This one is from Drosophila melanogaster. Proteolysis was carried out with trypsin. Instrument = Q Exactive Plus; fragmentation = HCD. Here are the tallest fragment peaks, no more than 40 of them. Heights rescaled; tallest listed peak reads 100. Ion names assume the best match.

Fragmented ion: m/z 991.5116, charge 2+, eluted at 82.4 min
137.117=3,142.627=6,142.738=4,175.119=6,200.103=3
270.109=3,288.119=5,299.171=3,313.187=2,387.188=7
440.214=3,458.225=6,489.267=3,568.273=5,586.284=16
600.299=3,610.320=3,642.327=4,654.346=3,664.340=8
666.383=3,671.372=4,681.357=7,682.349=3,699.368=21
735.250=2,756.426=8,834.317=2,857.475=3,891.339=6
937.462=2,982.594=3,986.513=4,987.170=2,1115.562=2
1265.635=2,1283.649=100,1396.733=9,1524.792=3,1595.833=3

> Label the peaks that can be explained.
y5 = 489.27; y8 = 756.43; y9 = 857.48; y10 = 986.51; y11 = 1115.56; y13 = 1283.65; y13²⁺ = 642.33; y14 = 1396.73; y15 = 1524.79; y16 = 1595.83; b3 = 288.12; b4 = 387.19; b5 = 458.23; b6 = 586.28; b7 = 699.37; y13-H2O = 1265.64; b3-H2O = 270.11; b5-H2O = 440.21; b6-H2O = 568.27; b7-H2O = 681.36; a7 = 671.37; int AQ = 200.10; int VAQ = 299.17; int AQI = 313.19

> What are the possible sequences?
1. ASEVAQIPAEETPAVAAAEK - confident